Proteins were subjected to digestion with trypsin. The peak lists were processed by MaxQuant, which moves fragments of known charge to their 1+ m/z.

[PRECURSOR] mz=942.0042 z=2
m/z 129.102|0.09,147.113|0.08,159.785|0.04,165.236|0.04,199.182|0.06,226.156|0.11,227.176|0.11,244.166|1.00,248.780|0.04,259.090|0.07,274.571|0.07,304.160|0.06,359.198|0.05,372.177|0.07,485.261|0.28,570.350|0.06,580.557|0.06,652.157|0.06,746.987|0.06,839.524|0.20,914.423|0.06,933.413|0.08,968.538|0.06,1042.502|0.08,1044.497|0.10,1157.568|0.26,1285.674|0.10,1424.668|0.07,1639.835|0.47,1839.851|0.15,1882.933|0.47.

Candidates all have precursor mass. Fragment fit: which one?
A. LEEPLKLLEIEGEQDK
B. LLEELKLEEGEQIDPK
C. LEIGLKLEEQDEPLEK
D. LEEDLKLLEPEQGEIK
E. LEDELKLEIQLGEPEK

The peptide is LLEELKLEEGEQIDPK (B). How many b and y ions match? 2 for A, 9 for B, 1 for C, 2 for D and 1 for E.

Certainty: 0.99
What each peak is: 147.113 = y1 | 244.166 = y2 | 359.198 = y3 | 1157.568 = y10 | 1285.674 = y11 | 227.176 = b2 | 485.261 = b4 | 839.524 = b7 | 1639.835 = b14 | 129.102 = y1-H2O | 226.156 = y2-H2O | 199.182 = a2 | 372.177 = internal LEE